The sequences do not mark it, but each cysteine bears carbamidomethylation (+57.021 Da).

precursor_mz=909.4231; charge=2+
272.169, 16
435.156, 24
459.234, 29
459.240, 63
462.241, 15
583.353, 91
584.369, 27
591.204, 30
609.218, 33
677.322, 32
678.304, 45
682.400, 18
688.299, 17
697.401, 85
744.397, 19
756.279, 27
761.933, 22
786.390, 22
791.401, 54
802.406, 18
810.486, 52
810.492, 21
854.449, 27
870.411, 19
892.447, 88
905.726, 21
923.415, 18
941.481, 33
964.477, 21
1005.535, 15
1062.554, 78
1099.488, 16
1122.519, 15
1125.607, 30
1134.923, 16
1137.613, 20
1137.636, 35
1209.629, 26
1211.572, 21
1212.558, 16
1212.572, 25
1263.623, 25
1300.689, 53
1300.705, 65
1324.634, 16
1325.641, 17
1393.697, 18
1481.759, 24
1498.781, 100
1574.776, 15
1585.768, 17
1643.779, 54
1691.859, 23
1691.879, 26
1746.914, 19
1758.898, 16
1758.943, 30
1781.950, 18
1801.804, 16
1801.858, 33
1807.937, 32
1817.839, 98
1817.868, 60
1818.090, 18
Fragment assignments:
mz,ion
462.241,y4+
791.401,y7+
892.447,y8+
1005.535,y9+
1062.554,y10+
1209.629,y11+
1324.634,y12+
1643.779,y15+
609.218,b6+
756.279,b7+
591.204,b6-H2O+
1122.519,b11-H2O+
1817.839,p+
435.156,internal-FGDD
1325.641,y12+ isotope
Possible identities:
* SSFGDDFGLTITDSPMK (0.99)
Formula: C79H120N18O29S; Calculated mass: 1816.8189 Da; Matched intensity: 28%; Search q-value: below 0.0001; Taxon: Chryseobacterium nematophagum; Order taken from the database: F3-D5, I11-D13, S14-K17

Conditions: The sample was sourced from Chryseobacterium nematophagum. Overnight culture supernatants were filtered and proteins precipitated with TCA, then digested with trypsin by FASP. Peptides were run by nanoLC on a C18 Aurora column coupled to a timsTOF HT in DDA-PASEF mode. Recorded for this sample: material: culture supernatant (secreted proteins); time: overnight culture; extract: TCA precipitation. Digestion was done with trypsin. The measurements were made on timsTOF HT.